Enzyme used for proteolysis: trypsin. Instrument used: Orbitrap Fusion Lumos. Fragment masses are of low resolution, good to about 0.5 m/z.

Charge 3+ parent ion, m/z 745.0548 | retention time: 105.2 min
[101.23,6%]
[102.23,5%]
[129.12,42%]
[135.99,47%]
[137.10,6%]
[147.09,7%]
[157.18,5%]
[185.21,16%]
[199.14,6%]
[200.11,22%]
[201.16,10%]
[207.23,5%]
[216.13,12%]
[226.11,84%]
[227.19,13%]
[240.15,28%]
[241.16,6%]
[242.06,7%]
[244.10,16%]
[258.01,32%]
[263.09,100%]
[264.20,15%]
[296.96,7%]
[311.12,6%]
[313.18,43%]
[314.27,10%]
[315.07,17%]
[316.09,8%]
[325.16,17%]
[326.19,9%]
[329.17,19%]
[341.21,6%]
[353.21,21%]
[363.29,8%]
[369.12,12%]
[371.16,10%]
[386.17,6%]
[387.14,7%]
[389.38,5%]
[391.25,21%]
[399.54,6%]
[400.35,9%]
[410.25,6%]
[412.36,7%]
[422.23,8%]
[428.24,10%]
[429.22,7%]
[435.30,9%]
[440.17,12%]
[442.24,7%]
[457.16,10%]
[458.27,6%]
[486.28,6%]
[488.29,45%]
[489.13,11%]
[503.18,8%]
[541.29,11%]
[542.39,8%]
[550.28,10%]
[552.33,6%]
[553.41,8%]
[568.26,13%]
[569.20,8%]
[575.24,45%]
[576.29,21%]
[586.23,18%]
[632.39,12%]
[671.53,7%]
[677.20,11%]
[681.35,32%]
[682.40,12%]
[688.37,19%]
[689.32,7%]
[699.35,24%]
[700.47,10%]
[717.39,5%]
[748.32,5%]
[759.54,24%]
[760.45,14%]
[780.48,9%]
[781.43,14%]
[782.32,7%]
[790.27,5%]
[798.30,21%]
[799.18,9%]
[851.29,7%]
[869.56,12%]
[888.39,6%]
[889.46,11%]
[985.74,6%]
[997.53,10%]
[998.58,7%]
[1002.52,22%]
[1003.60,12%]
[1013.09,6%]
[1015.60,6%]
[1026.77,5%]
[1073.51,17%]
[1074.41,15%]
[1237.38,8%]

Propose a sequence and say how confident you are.
EQISQLVAQYANEALSPKPF - firm

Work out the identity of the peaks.
135.99 → immonium Y
240.15 → b2-H2O
258.01 → b2
263.09 → y2
353.21 → b3-H2O
371.16 → b3
391.25 → y3
440.17 → b4-H2O
488.29 → y4
489.13 → y4 13C
568.26 → b5-H2O
575.24 → y5
576.29 → y5 13C
586.23 → b5
681.35 → b6-H2O
682.40 → b6-H2O 13C
688.37 → y6
689.32 → y6 13C
699.35 → b6
700.47 → b6 13C
759.54 → y7 or y14-NH3++
780.48 → b7-H2O
798.30 → b7
799.18 → b7 13C
869.56 → b8
997.53 → b9
998.58 → b9 13C
1002.52 → y9
1003.60 → y9 13C
1073.51 → y10

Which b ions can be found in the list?
b2, b3, b5, b6, b7, b8 and b9.

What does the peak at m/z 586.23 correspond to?
The peak at m/z 586.23 is b5: the first 5 residues (EQISQ), charge 1+.

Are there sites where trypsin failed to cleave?
None were missed.

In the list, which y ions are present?
y2, y3, y4, y5, y6, y9 and y10.